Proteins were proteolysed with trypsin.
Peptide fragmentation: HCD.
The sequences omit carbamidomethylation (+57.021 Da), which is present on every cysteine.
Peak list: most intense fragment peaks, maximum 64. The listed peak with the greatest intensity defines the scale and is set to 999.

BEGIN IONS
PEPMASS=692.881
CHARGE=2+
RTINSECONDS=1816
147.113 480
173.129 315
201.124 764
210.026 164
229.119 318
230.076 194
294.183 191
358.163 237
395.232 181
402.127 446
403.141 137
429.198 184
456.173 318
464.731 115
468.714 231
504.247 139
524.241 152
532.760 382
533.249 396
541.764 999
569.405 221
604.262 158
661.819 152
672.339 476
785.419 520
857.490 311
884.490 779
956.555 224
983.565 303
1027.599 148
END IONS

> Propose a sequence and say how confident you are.
DLEAVCQPIIVK (very strong, 99%)

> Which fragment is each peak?
147.113: y1
201.124: a2
229.119: b2
358.163: b3
429.198: b4
569.405: y5
857.490: y7
956.555: y8
1027.599: y9
Likely interfering peptide: GDNDVVLGGYTFK, charge 2, m/z 692.84; its peaks: y2 294.183, y3 395.232, b4 402.127, y6 672.339, y7 785.419, y8 884.490